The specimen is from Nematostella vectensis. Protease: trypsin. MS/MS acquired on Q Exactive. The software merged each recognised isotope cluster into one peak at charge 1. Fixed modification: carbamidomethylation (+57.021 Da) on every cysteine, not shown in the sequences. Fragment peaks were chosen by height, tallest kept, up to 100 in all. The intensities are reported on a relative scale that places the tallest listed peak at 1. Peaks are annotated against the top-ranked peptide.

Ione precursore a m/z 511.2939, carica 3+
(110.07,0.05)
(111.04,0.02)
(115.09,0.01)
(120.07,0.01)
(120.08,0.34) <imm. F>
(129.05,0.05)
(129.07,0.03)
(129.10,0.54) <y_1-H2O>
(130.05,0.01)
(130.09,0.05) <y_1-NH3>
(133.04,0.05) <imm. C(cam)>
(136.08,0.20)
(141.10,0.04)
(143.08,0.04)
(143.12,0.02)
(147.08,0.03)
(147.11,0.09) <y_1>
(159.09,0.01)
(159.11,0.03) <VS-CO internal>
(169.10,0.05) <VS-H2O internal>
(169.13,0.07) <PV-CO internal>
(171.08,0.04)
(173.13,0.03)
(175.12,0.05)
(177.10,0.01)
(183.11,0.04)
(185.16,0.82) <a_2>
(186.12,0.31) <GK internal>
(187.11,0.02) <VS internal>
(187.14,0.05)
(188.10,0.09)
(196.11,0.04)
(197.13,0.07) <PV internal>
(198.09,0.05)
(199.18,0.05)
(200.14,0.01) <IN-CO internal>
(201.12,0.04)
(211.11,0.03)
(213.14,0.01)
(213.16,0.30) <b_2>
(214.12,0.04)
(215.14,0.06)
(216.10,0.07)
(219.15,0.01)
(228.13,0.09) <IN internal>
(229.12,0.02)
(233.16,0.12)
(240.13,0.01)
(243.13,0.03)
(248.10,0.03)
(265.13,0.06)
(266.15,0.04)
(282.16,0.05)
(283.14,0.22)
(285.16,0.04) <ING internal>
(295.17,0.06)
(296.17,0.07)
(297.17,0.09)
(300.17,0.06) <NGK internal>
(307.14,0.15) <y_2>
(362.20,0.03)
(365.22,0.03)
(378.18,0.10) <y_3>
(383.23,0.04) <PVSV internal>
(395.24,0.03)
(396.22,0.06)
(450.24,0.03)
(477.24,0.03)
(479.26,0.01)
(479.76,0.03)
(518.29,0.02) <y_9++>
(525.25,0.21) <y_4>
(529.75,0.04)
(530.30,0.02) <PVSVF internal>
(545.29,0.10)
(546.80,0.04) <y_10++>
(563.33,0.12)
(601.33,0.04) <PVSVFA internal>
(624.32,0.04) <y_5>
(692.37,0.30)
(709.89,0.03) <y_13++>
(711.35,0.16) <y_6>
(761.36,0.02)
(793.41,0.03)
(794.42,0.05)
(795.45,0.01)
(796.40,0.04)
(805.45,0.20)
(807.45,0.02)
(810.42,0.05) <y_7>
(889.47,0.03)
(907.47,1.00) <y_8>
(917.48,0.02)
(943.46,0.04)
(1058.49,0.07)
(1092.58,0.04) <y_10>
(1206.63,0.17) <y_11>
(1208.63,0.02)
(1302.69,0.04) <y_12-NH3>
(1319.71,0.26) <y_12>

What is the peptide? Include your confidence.
LVINGKPVSVFACK
Chance of being right: 99%

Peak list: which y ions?
y1, y2, y3, y4, y5, y6, y7, y8, y9, y10, y11, y12 and y13.

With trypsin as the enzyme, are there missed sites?
No, none.